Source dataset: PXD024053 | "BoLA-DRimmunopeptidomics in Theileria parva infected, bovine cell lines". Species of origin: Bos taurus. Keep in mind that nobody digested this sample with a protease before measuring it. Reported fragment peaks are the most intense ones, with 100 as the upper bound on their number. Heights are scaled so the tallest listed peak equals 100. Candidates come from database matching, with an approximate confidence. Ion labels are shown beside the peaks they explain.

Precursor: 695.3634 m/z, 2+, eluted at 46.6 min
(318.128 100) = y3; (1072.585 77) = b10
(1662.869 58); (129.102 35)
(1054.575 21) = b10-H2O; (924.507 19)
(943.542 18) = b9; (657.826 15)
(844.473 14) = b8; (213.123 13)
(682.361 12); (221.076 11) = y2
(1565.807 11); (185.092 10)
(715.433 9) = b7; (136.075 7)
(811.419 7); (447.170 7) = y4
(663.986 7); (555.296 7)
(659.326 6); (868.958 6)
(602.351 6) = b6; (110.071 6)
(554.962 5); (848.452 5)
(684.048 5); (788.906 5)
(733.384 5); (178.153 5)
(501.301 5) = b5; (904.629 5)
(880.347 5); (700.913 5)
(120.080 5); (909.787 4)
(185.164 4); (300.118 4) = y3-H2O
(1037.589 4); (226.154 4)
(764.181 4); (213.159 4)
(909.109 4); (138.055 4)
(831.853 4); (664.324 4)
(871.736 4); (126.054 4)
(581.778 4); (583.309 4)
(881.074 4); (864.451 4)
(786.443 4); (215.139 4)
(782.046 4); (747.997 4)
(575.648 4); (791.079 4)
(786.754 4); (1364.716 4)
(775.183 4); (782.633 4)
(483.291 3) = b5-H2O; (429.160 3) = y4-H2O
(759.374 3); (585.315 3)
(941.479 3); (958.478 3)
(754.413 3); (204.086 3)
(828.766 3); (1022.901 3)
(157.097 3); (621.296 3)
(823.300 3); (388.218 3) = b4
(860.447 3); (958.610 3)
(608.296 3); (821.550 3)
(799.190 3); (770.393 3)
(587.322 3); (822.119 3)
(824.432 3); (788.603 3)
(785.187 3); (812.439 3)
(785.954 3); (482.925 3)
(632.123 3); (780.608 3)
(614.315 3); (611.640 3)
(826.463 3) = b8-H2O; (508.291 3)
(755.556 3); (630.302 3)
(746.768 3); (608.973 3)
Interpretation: TGKTITLEVEPSD [almost certain, 99%]
Mods: none
Chemical formula: C59H100N14O24
Intensity explained: 38%
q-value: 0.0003
Observed mass: 1388.712 Da